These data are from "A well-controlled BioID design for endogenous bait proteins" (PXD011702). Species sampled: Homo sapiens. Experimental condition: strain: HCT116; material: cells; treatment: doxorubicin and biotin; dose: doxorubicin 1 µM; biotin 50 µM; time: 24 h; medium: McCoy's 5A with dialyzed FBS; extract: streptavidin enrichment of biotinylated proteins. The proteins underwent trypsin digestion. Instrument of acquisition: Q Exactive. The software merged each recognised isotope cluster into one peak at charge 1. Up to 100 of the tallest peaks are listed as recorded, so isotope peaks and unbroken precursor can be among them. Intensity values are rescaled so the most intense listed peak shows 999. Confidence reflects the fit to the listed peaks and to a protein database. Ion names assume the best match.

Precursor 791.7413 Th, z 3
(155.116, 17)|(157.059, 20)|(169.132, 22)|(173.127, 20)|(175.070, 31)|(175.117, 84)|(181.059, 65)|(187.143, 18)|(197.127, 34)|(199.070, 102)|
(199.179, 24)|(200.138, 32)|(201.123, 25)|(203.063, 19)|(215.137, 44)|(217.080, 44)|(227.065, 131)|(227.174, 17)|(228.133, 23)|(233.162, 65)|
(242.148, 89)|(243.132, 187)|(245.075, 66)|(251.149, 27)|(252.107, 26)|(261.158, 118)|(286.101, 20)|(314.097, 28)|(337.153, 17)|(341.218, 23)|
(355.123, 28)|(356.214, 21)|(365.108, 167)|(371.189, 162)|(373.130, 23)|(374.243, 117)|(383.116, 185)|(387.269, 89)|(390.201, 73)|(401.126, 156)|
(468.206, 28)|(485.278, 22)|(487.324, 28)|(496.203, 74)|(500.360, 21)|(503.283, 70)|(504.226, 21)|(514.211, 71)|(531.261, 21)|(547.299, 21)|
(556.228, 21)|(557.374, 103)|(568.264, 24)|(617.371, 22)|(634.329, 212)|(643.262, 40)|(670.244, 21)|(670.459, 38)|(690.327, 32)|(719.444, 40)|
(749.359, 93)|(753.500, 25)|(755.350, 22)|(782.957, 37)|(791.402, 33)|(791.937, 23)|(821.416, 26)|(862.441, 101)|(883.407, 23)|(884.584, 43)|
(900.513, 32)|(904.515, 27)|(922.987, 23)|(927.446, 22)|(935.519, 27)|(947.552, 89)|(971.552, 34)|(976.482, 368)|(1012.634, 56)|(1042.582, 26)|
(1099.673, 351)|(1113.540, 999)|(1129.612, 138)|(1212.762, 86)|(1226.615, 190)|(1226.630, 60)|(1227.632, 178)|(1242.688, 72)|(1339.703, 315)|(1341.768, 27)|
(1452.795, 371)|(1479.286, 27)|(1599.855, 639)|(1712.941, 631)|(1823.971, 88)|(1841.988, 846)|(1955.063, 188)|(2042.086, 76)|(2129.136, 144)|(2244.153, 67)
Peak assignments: 175.117 y1 +R, 547.299 y4 +QML, 634.329 y5 +S, 749.359 y6 +D, 862.441 y7 +L, 976.482 y8 +N, 1113.540 y9 +H, 1226.630 y10 +I, 1339.703 y11 +L, 1452.795 y12 +L, 1599.855 y13 +F, 1712.941 y14 +L, 1841.988 y15 +E, 1955.063 y16 +L, 2042.086 y17 +S, 2129.136 y18 +S, 2244.153 y19 +D, 245.075 b2 +ED, 1823.971 y15-H2O, 227.065 b2-H2O, 314.097 b3-H2O, 401.126 b4-H2O, 514.211 b5-H2O, 217.080 a2, 157.059 int SS-H2O, 173.127 int SL-CO, 175.070 int SS, 199.179 int LL-CO, 200.138 int NL-CO, 201.123 int SL, 203.063 int DS, 215.137 int LE-CO, 227.174 int LL, 228.133 int NL, 233.162 int LF-CO, 243.132 int LE, 251.149 int IH, 252.107 int HN, 261.158 int LF, 356.214 int LEL, 374.243 int LFL, 390.201 int ELF, 487.324 int LFLL, 503.283 int LELF
Call: EDSSLELFLLIHNLDSQMLR
Estimated confidence: very high
Modified residues: none | Monoisotopic mass: 2372.2046 Da | Precursor mass error: -1.1 ppm | Explained intensity: 68% | Bonds covered: 17 of 19 | Taxon: Homo sapiens | Residues the ladder does not order: Q17-L19